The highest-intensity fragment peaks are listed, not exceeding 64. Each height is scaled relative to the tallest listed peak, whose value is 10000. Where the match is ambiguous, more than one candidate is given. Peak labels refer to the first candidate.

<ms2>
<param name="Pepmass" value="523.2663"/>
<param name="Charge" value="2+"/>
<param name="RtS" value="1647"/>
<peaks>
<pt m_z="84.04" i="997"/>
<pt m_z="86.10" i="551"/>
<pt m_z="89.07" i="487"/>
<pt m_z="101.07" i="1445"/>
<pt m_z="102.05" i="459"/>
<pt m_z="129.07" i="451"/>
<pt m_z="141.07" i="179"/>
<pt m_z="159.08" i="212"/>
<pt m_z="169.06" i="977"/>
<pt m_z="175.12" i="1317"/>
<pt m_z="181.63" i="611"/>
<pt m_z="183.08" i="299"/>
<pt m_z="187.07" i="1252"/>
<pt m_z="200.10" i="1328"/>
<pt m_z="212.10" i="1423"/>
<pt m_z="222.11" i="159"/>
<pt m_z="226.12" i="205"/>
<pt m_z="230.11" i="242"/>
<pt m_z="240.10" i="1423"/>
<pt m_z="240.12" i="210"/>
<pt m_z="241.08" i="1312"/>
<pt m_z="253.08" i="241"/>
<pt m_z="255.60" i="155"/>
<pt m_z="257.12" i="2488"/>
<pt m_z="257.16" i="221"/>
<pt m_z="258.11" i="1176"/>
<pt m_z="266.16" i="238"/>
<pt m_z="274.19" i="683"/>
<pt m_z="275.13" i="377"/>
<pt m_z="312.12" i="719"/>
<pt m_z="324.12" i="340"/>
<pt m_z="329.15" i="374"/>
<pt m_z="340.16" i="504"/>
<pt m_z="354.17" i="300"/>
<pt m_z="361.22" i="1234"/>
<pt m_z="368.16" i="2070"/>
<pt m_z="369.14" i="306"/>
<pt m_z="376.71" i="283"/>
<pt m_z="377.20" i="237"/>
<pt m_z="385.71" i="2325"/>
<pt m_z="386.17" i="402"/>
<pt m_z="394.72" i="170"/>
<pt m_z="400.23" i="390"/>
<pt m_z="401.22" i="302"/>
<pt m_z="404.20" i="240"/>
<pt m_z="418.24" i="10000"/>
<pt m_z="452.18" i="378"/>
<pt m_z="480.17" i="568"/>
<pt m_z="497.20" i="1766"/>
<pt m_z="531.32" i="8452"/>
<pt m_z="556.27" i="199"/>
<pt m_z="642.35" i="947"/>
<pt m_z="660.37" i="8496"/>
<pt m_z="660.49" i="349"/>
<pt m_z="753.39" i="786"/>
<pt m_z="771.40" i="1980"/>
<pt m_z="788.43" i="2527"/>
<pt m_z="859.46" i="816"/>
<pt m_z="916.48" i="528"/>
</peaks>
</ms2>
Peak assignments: imm E-H2O at 84.04 | imm L/I at 86.10 | imm Q at 101.07 | a1+ at 102.05 | int(GA) at 129.07 | a2+ at 159.08 | b2-H2O+ at 169.06 | y1+ at 175.12 | b2+ at 187.07 | int(AQ) at 200.10 | a3+ at 230.11 | b3-H2O+ at 240.10 | int(GAQ) at 257.12 | b3+ at 258.11 | y5++ at 266.16 | y2+ at 274.19 | int(AQE) at 329.15 | y3+ at 361.22 | b4-H2O+ at 368.16 | b4-NH3+ at 369.14 | y7-H2O++ at 385.71 | b4+ at 386.17 | y7++ at 394.72 | y4-H2O+ at 400.23 | y4-NH3+ at 401.22 | y4+ at 418.24 | b5-H2O+ at 497.20 | y5+ at 531.32 | y6-H2O+ at 642.35 | y6+ at 660.37 | y7-NH3+ at 771.40 | y7+ at 788.43 | y8+ at 859.46 | y9+ at 916.48
Proposed sequence: EGAQELGSVR, 0.99
Mods: none
Molecular formula: C42H72N14O17
Monoisotopic mass: 1044.5200 Da
Precursor error: -1.9 ppm
Share of listed intensity explained: 84%
Bonds covered: 9 of 9
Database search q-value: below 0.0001
Observed mass: 1044.518 Da

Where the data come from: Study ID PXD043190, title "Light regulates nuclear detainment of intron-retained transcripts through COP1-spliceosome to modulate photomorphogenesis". organism=Arabidopsis thaliana. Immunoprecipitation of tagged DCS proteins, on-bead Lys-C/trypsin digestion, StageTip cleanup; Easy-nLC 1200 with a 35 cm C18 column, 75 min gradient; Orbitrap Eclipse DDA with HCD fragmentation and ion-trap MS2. Conditions of this sample: genotype: DCS2 overexpression (YFP tag); treatment: immunoprecipitation bait DCS2 (YFP tag). The protease used was trypsin. The technique used to fragment the peptides was HCD.